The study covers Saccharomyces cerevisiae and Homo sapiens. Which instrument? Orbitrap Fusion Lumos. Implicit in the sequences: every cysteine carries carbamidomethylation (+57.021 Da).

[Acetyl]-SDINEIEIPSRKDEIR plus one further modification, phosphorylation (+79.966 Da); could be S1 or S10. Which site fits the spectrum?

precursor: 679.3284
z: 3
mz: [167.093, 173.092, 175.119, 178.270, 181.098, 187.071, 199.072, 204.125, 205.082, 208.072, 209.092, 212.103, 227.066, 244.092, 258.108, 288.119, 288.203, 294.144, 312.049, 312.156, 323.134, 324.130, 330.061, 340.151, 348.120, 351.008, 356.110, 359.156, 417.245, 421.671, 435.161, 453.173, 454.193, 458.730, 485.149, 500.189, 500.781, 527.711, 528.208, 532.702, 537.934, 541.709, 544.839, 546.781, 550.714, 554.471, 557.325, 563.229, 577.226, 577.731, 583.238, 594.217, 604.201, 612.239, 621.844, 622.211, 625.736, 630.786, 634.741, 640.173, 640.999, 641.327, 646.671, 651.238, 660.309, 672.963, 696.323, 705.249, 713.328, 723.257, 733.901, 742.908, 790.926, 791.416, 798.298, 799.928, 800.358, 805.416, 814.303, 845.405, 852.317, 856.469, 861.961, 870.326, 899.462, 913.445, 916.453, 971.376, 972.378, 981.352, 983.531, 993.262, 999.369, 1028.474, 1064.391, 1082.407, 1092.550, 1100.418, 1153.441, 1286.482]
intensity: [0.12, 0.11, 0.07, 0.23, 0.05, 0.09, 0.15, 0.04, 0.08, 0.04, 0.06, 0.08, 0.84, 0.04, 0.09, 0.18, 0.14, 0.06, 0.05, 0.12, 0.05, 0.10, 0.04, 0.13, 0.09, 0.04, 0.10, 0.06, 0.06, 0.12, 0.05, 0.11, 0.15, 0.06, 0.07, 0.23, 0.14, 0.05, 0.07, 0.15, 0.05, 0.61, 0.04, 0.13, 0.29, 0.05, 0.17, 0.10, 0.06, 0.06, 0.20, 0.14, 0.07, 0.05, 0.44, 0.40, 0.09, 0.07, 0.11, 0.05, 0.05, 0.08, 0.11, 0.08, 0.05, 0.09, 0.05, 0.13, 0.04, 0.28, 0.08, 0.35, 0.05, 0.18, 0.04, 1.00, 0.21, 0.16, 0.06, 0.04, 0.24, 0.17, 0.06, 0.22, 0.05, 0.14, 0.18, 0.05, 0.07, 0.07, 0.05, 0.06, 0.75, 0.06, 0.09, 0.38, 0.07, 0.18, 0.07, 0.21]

S1 is the site: [Acetyl]-S[Phospho]DINEIEIPSRKDEIR. A modification at S1 accounts for y10^2 at 621.844, y12^2 at 742.908 and y13^2 at 799.928, whereas one at S10 does not.

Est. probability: 99%
Fragment assignments: y1 at 175.12; b2-H3PO4 at 227.07; y2 at 288.20; b3-H3PO4 at 340.15; y3 at 417.25; b4-H3PO4 at 454.19; y8^2 at 500.78; y9^2 at 557.33; b5-H3PO4 at 583.24; y10^2 at 621.84; parent-H3PO4^3 at 646.67; b6-H3PO4 at 696.32; y12-H2O^2 at 733.90; y12^2 at 742.91; y13-H2O^2 at 790.93; y13-NH3^2 at 791.42; y13^2 at 799.93; y14^2 at 856.47; y8-NH3 at 983.53